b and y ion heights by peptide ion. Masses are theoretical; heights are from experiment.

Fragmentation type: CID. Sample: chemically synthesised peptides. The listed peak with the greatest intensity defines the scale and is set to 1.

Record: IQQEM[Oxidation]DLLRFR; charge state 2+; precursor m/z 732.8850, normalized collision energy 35
242.150=0.089 = b2; 322.187=0.093 = y2; 352.732=0.045 = y5++; 370.208=0.079 = b3; 410.245=0.017 = y6++; 478.288=0.022 = y3; 483.763=0.107 = y7++; 499.251=0.100 = b4
548.284=0.061 = y8++; 591.373=0.045 = y4; 612.314=0.058 = y9++; 646.286=0.055 = b5; 676.343=0.036 = y10++; 704.457=1.000 = y5; 761.313=0.185 = b6; 819.484=0.043 = y6
874.398=0.019 = b7; 966.519=0.061 = y7; 987.482=0.012 = b8; 1143.583=0.074 = b9; 1290.651=0.048 = b10

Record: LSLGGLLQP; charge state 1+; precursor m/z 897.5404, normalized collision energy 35
428.250=0.011 = b5; 470.297=0.004 = y4; 541.334=0.071 = b6; 584.340=0.005 = y6; 654.419=0.168 = b7; 697.424=0.021 = y7; 782.477=1.000 = b8; 784.456=0.007 = y8

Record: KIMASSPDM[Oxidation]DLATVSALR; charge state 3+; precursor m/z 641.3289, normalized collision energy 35
180.124=0.002 = y3++; 187.117=0.001 = b3++; 242.186=0.045 = b2; 266.152=0.017 = b5++; 273.174=0.009 = y5++; 288.203=0.283 = y2; 358.194=0.040 = b7++; 359.216=0.518 = y7++
359.240=0.518 = y3; 373.227=0.031 = b3; 444.264=0.104 = b4; 446.272=0.939 = y4; 473.272=0.079 = y9++; 489.225=0.106 = b9++; 531.296=0.239 = b5; 545.341=0.553 = y5
546.739=0.478 = b10++; 546.790=0.478 = y10++; 603.281=0.623 = b11++; 604.303=0.671 = y11++; 618.328=0.250 = b6; 646.388=0.562 = y6; 689.323=0.619 = b13++; 696.345=0.159 = y13++
715.381=0.152 = b7; 717.425=0.691 = y7; 738.857=0.547 = b14++; 775.380=0.185 = y15++; 782.373=1.000 = b15++; 817.892=0.272 = b16++; 830.408=0.103 = b8; 830.509=0.103 = y8
840.900=0.316 = y16++; 874.434=0.544 = b17++; 897.442=0.493 = y17++; 945.536=0.040 = y9; 977.443=0.077 = b9; 1092.470=0.293 = b10; 1092.572=0.293 = y10; 1205.554=0.052 = b11
1207.599=0.010 = y11; 1276.591=0.011 = b12; 1377.639=0.002 = b13

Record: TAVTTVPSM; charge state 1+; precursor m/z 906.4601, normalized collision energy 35
272.160=0.019 = b3; 334.143=0.070 = y3; 373.208=0.024 = b4; 433.212=0.037 = y4; 474.256=0.084 = b5; 534.259=0.011 = y5; 573.324=1.000 = b6; 635.307=0.031 = y6
670.377=0.018 = b7; 734.375=0.021 = y7; 757.409=0.112 = b8; 805.412=0.001 = y8

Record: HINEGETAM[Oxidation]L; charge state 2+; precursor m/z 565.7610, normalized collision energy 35
251.150=0.006 = b2; 276.132=0.001 = b5++; 279.137=0.255 = y2; 350.174=0.068 = y3; 365.193=0.009 = b3; 391.177=0.006 = b7++; 426.696=0.108 = b8++; 451.222=0.211 = y4
494.236=0.029 = b4; 500.214=1.000 = b9++; 551.257=0.014 = b5; 580.265=0.004 = y5; 637.286=0.023 = y6; 680.300=0.288 = b6; 766.329=0.009 = y7; 781.348=0.086 = b7
852.385=0.417 = b8; 880.372=0.004 = y8; 999.420=0.095 = b9

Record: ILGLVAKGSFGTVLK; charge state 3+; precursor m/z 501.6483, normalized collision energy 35
147.113=0.006 = y1; 180.136=0.001 = y3++; 227.175=0.155 = b2; 259.171=0.005 = y5++; 260.197=0.006 = y2; 284.197=0.046 = b3; 332.705=0.009 = y6++; 348.244=0.006 = b7++
359.265=0.005 = y3; 376.221=0.006 = y7++; 397.281=0.043 = b4; 404.732=0.006 = y8++; 420.271=0.016 = b9++; 460.313=0.014 = y4; 468.779=0.029 = y9++; 493.805=0.010 = b10++
496.349=0.006 = b5; 517.334=0.019 = y5; 522.316=0.009 = b11++; 553.832=0.128 = y11++; 567.386=0.013 = b6; 610.374=0.039 = y12++; 622.374=0.019 = b13++; 638.885=1.000 = y13++
664.403=0.011 = y6; 678.916=0.014 = b14++; 695.427=0.126 = y14++; 695.481=0.126 = b7; 751.435=0.005 = y7; 752.503=0.002 = b8; 808.456=0.015 = y8; 839.535=0.010 = b9
936.551=0.001 = y9; 986.603=0.001 = b10; 1007.588=0.001 = y10; 1043.625=0.001 = b11; 1144.672=0.001 = b12; 1243.741=0.001 = b13

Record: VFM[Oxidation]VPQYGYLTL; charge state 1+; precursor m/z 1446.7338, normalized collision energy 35
493.248=0.021 = b4; 566.318=0.003 = y5; 590.301=0.013 = b5; 718.359=0.072 = b6; 729.382=0.037 = y6; 857.440=0.008 = y7; 881.423=0.199 = b7; 938.444=0.127 = b8
954.493=1.000 = y8; 1053.562=0.089 = y9; 1101.507=0.429 = b9; 1200.597=0.036 = y10; 1214.591=0.692 = b10; 1315.639=0.400 = b11; 1347.665=0.006 = y11

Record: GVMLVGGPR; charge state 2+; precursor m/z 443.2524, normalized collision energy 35
157.097=0.023 = b2; 175.119=0.012 = y1; 243.145=0.072 = y5++; 272.172=0.050 = y2; 288.138=0.117 = b3; 299.687=0.005 = y6++; 329.193=0.337 = y3; 365.207=0.335 = y7++
386.215=1.000 = y4; 401.222=0.314 = b4; 414.742=0.008 = y8++; 485.283=0.437 = y5; 500.290=0.868 = b5; 557.312=0.309 = b6; 598.367=0.193 = y6; 614.333=0.050 = b7
711.386=0.009 = b8; 729.408=0.140 = y7

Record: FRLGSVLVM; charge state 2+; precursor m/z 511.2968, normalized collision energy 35
150.058=0.076 = y1; 237.645=0.002 = b4++; 249.127=0.290 = y2; 281.161=0.005 = b5++; 304.177=0.047 = b2; 330.695=0.002 = b6++; 362.211=0.048 = y3; 387.237=0.108 = b7++
417.261=0.021 = b3; 436.771=1.000 = b8++; 437.763=0.018 = y8++; 461.279=0.023 = y4; 474.282=0.018 = b4; 548.311=0.005 = y5; 561.314=0.017 = b5; 660.383=0.109 = b6
718.417=0.045 = y7; 773.467=0.623 = b7; 872.535=0.532 = b8; 874.518=0.016 = y8